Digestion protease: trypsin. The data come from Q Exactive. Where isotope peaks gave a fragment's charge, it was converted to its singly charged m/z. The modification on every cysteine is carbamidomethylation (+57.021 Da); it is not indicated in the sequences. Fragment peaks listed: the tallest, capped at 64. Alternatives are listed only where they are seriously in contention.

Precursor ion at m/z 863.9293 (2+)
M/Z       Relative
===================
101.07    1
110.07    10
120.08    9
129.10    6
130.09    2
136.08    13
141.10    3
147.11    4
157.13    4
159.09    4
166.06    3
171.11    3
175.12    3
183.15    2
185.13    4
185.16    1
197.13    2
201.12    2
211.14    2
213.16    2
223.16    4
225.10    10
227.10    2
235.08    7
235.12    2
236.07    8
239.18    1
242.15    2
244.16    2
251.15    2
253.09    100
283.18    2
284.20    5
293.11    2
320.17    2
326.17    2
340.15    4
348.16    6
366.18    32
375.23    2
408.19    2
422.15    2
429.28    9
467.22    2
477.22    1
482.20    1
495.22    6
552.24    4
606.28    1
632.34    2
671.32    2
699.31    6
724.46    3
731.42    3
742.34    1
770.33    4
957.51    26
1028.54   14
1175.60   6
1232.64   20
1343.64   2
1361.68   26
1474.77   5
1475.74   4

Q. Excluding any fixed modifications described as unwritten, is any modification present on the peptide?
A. None.

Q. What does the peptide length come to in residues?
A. Residue count: 15.

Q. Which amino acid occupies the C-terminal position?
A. Residue: arginine (R).

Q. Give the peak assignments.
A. 175.12 (y1), 375.23 (y3), 632.34 (y5), 731.42 (y6), 957.51 (y8), 1028.54 (y9), 1175.60 (y10), 1232.64 (y11), 1361.68 (y12), 1474.77 (y13), 253.09 (b2), 366.18 (b3), 495.22 (b4), 552.24 (b5), 699.31 (b6), 770.33 (b7), 235.08 (b2-H2O), 348.16 (b3-H2O), 225.10 (a2), 467.22 (a4), 671.32 (a6), 171.11 (internal VA), 201.12 (internal VT), 223.16 (internal HI-CO), 227.10 (internal PE), 251.15 (internal HI), 326.17 (internal PEV), 110.07 (Imm-H), 120.08 (Imm-F), 159.09 (Imm-W)

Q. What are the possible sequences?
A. DHIEGFAPEVAWVTR
Estimated confidence: 99%

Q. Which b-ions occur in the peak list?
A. b2, b3, b4, b5, b6 and b7.

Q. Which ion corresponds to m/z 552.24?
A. What appears at m/z 552.24 is b5, namely the first 5 residues (DHIEG), charge 1+.